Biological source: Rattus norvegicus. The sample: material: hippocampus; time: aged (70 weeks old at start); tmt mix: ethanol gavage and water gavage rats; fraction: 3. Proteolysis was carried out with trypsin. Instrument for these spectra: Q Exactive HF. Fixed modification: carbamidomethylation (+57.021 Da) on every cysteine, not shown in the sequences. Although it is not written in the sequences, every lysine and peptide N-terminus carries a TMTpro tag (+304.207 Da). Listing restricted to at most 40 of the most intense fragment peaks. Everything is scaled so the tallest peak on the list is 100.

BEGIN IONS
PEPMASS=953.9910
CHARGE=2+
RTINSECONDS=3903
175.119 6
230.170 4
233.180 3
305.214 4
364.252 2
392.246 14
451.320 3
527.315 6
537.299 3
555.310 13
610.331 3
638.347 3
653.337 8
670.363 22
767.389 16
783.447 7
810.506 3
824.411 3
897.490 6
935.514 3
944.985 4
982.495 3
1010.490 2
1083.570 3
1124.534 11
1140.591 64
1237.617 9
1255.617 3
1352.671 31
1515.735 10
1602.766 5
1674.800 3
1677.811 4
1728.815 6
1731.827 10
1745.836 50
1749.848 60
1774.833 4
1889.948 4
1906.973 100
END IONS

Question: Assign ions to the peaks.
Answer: 175.119 = y1 | 670.363 = y7 | 783.447 = y8 | 897.490 = y9 | 1083.570 = y10 | 1140.591 = y11 | 1255.617 = y12 | 1352.671 = y13 | 1515.735 = y14 | 392.246 = b1 | 555.310 = b2 | 767.389 = b4 | 824.411 = b5 | 1010.490 = b6 | 1124.534 = b7 | 1237.617 = b8 | 653.337 = y7-17 | 537.299 = b2-18 | 364.252 = a1 | 527.315 = a2 | 982.495 = a6 | 944.985 = precursor-18(2+) | 1906.973 = precursor | 305.214 = tag ion

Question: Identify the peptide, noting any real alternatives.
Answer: SYPDGWNLPGGGVQR (prob. 0.99)